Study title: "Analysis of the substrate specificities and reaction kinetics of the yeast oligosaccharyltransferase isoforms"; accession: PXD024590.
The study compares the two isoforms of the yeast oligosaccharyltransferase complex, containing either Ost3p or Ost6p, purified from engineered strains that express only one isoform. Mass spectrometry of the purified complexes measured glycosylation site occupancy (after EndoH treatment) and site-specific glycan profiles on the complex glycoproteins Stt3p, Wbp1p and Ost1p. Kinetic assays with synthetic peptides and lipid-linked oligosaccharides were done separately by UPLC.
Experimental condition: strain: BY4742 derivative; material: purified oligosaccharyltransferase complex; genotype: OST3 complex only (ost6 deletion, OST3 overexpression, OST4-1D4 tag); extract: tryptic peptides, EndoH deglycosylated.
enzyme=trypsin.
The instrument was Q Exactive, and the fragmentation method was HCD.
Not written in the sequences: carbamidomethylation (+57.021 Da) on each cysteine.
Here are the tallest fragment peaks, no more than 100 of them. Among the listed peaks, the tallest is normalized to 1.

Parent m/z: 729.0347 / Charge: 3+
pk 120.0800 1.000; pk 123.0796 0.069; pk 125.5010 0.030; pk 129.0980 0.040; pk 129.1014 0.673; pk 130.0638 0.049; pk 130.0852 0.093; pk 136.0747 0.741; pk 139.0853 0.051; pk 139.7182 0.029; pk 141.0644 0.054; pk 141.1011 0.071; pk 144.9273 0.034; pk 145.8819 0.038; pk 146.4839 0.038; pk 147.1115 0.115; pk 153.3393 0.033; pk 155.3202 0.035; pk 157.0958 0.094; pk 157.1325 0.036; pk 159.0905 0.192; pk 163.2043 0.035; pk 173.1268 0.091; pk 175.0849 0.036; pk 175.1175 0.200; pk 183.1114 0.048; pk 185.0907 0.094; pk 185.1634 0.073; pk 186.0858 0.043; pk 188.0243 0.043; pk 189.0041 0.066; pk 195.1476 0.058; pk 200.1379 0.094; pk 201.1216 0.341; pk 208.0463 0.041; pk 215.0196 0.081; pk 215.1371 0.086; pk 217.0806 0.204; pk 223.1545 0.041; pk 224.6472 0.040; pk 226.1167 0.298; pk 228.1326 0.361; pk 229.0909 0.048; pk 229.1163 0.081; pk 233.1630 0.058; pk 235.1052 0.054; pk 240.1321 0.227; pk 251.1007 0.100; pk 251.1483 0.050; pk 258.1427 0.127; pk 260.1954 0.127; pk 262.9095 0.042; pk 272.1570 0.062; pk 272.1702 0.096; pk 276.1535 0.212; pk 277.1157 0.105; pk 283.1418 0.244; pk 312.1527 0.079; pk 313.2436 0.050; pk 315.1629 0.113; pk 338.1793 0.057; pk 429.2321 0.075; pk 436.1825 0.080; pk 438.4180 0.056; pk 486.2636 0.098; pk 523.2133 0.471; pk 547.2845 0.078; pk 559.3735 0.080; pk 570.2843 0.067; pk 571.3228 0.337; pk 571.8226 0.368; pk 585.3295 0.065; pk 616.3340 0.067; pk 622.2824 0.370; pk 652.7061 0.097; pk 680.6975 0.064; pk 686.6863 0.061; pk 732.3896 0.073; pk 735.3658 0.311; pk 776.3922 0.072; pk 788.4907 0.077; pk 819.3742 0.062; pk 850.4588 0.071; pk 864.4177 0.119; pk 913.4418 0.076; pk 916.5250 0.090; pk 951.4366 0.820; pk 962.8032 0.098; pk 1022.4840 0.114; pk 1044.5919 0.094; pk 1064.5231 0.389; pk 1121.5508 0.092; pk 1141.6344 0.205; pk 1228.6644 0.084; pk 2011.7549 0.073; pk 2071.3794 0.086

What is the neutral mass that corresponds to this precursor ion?
With 1.00728 as the proton mass, (m/z − 1.00728) × 3 = 2184.082 Da.

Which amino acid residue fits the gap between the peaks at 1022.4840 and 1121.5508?
The match is valine (V): gap 99.0668, residue mass 99.0684.

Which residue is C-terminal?
It is lysine (K).

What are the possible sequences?
  EKFELFGGNVISELVSCEK, secure, 99%

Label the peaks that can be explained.
* 120.0800 = F immonium
* 129.1014 = y1-H2O
* 130.0852 = y1-NH3
* 147.1115 = y1
* 229.0909 = int. GGN
* 240.1321 = b2-H2O
* 258.1427 = b2
* 276.1535 = y2
* 315.1629 = b5-H2O²⁺
* 429.2321 = int. VISE
* 436.1825 = y3
* 523.2133 = y4
* 622.2824 = y5
* 735.3658 = y6
* 776.3922 = b6-H2O
* 951.4366 = y8
* 1022.4840 = b9
* 1064.5231 = y9
* 1121.5508 = b10